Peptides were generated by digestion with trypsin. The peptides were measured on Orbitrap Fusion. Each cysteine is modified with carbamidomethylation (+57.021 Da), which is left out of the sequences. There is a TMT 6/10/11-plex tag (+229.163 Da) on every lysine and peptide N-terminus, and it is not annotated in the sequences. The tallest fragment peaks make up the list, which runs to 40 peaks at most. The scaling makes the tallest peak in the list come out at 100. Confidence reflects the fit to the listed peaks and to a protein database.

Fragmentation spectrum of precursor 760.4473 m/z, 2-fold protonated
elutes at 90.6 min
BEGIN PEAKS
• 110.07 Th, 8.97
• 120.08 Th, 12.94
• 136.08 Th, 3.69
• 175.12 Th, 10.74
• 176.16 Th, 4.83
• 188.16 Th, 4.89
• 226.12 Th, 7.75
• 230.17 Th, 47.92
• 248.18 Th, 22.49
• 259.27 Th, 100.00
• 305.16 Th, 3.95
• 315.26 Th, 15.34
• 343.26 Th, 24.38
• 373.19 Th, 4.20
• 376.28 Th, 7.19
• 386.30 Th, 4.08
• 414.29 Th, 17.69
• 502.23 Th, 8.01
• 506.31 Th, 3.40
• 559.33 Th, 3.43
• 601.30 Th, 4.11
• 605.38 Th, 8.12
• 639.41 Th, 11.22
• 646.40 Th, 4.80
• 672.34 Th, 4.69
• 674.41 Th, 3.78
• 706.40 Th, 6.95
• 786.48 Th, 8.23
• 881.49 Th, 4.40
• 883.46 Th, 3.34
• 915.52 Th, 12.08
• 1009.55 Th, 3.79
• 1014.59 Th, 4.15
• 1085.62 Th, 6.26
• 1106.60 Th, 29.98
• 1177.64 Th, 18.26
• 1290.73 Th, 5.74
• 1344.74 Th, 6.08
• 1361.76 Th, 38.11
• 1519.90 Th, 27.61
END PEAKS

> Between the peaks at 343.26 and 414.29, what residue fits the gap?
Gap of 71.03 observed, consistent with residue mass 71.04 for alanine (A).

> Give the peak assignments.
y1 175.12 | y4 506.31 | y5 605.38 | y7 881.49 | y8 1009.55 | y9 1106.60 | y10 1177.64 | b1 343.26 | b2 414.29 | b4 639.41 | b5 786.48 | b6 915.52 | b7 1014.59 | b8 1085.62 | y2-NH3 305.16 | a1 315.26 | a2 386.30 | p 1519.90 | int. PQF 373.19 | int. PQFE 502.23 | int. PQFEV 601.30 | int. PQFEVA 672.34 | imm F 120.08 | cleaved tag 230.17

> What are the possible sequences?
LAPQFEVALFR, probability 99%

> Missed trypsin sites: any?
No, none.

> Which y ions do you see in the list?
y1, y4, y5, y7, y8, y9 and y10.

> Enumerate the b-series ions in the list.
b1, b2, b4, b5, b6, b7 and b8.